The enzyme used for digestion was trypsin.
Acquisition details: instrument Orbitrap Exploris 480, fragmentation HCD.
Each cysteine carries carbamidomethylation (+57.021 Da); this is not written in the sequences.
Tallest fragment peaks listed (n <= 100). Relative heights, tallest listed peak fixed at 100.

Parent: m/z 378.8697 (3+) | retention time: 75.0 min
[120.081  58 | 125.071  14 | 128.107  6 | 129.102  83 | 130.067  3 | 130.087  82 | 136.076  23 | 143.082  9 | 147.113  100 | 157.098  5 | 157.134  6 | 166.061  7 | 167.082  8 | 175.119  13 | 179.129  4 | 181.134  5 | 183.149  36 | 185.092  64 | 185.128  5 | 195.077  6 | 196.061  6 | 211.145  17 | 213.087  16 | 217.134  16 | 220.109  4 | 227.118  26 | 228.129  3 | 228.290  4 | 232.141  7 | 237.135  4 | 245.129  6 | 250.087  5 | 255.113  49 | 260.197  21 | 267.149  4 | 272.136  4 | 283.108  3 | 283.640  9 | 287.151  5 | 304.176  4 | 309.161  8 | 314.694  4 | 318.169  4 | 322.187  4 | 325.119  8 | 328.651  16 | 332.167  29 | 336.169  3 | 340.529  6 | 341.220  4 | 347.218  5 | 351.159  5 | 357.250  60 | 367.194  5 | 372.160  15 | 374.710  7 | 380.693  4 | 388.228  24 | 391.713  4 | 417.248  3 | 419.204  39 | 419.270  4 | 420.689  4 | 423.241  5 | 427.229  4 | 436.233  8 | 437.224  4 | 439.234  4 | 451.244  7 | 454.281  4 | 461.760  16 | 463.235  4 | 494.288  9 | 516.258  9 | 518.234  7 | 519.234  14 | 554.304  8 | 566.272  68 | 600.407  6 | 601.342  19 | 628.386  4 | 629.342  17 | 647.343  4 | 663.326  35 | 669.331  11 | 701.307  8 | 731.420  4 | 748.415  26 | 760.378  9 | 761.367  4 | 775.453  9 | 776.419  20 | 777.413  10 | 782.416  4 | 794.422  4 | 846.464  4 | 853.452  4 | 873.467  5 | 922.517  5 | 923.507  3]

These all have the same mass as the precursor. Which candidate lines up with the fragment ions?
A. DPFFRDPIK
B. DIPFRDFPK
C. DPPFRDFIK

Answer: A
Matched b and y ions by option: 12 for A, 2 for B and 5 for C.

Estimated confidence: almost certain
Interpreted peaks: 147.113 is y1 | 260.197 is y2 | 357.250 is y3 | 179.129 is y3 2+ | 314.694 is y5 2+ | 775.453 is y6 | 388.228 is y6 2+ | 922.517 is y7 | 461.760 is y7 2+ | 340.529 is y8 3+ | 213.087 is b2 | 663.326 is b5 | 332.167 is b5 2+ | 129.102 is y1-H2O | 130.087 is y1-NH3 | 228.129 is y4-NH3 2+ | 195.077 is b2-H2O | 185.092 is a2 | 419.204 is int. FRD | 451.244 is int. FFR | 516.258 is int. FRDP | 566.272 is int. FFRD | 760.378 is int. PFFRDP | 120.081 is imm F